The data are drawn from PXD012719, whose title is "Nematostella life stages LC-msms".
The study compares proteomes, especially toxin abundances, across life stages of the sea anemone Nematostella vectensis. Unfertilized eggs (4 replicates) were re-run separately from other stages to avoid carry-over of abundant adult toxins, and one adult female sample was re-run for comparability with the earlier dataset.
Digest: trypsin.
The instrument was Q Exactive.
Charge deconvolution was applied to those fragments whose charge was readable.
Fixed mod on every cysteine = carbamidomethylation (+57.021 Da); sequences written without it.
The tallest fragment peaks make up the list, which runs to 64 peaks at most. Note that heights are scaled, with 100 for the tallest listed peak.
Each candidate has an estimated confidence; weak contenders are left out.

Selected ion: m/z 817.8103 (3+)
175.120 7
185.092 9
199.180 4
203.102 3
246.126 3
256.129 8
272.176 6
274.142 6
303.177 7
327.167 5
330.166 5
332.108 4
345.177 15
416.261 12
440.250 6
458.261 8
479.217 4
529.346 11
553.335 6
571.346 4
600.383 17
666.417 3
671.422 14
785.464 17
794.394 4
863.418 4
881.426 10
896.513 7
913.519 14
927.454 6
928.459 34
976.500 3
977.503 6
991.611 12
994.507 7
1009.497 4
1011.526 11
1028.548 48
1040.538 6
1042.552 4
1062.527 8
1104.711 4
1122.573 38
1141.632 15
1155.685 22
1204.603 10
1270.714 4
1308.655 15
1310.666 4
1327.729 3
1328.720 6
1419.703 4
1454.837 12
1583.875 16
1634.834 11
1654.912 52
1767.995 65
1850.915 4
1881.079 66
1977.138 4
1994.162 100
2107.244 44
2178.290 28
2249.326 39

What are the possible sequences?
TTAAILLLAELADRPVHIAHVAR, high

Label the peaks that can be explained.
175.120 -> y1 +R, 1155.685 -> y10, 1270.714 -> y11 +D, 1454.837 -> y13 +LA, 1583.875 -> y14 +E, 1654.912 -> y15 +A, 1767.995 -> y16 +L, 1881.079 -> y17 +L, 1994.162 -> y18 +L, 2178.290 -> y20 +AI, 2249.326 -> y21 +A, 203.102 -> b2 +TT, 274.142 -> b3 +A, 345.177 -> b4 +A, 458.261 -> b5 +I, 571.346 -> b6 +L, 1977.138 -> y18-NH3, 185.092 -> b2-H2O, 256.129 -> b3-H2O, 327.167 -> b4-H2O, 440.250 -> b5-H2O, 553.335 -> b6-H2O

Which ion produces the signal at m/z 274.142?
Identity of m/z 274.142: b3 - the first 3 residues (TTA), charge 1+.

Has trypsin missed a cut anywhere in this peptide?
None were missed.

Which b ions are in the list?
b2, b3, b4, b5 and b6.